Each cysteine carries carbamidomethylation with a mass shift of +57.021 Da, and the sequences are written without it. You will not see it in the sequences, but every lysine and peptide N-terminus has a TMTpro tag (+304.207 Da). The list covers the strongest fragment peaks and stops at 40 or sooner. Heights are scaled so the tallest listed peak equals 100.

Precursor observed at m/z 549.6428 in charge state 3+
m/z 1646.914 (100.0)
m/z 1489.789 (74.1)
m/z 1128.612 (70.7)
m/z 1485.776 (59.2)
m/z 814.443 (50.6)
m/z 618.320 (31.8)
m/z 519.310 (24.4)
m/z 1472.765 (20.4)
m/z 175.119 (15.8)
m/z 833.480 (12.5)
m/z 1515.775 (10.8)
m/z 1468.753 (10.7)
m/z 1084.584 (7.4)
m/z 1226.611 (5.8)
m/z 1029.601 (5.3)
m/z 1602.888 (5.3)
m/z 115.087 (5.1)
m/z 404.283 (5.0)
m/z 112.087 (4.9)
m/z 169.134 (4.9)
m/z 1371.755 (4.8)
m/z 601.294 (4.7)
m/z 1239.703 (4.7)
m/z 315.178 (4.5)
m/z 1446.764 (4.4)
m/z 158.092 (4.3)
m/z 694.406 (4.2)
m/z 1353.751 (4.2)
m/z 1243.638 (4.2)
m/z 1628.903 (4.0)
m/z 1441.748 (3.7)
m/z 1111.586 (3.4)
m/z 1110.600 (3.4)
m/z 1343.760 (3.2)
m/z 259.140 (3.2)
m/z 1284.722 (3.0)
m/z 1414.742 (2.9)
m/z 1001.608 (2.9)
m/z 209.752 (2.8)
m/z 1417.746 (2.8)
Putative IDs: {"VDTGRPVPGTSTR": "99%"}
Modifications: only the fixed ones
Chemical formula: C63[13C]7H120N20[15N]2O23
Theoretical neutral mass: 1645.9072 Da
Error: -0.4 ppm
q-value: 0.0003
Protein's organism: Python bivittatus
Precursor neutral mass: 1645.907 Da
Order taken from the database: T3-R5, P6-V7, P8-T10
Assignments:
m/z 1646.914 (100.0) precursor
m/z 1489.789 (74.1) ?
m/z 1128.612 (70.7) y(11)
m/z 1485.776 (59.2) ?
m/z 814.443 (50.6) y(8)
m/z 618.320 (31.8) y(6)
m/z 519.310 (24.4) b(2)
m/z 1472.765 (20.4) ?
m/z 175.119 (15.8) y(1)
m/z 833.480 (12.5) b(5)
m/z 1515.775 (10.8) ?
m/z 1468.753 (10.7) ?
m/z 1084.584 (7.4) ?
m/z 1226.611 (5.8) y(12)-NH3
m/z 1029.601 (5.3) b(7)
m/z 1602.888 (5.3) ?
m/z 115.087 (5.1) ?
m/z 404.283 (5.0) b(1)
m/z 112.087 (4.9) immonium R-NH3
m/z 169.134 (4.9) ?
m/z 1371.755 (4.8) b(11)
m/z 601.294 (4.7) y(6)-NH3
m/z 1239.703 (4.7) ?
m/z 315.178 (4.5) internal TGR
m/z 1446.764 (4.4) ?
m/z 158.092 (4.3) y(1)-NH3
m/z 694.406 (4.2) ?
m/z 1353.751 (4.2) b(11)-H2O
m/z 1243.638 (4.2) y(12)
m/z 1628.903 (4.0) ?
m/z 1441.748 (3.7) ?
m/z 1111.586 (3.4) y(11)-NH3
m/z 1110.600 (3.4) y(11)-H2O
m/z 1343.760 (3.2) a(11)
m/z 259.140 (3.2) y(2)-NH3
m/z 1284.722 (3.0) b(10)
m/z 1414.742 (2.9) ?
m/z 1001.608 (2.9) a(7)
m/z 209.752 (2.8) ?
m/z 1417.746 (2.8) ?

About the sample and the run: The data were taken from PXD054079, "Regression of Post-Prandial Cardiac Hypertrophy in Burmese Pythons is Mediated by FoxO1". Origin (species): Python bivittatus. Experimental condition: material: heart ventricle tissue; mixed: pooled feeding timepoints (TMT multiplex). Cleaved with trypsin. Acquisition instrument: Q Exactive HF-X. These are deconvoluted peaks, so an ion of higher charge, the precursor included, can appear at its 1+ m/z.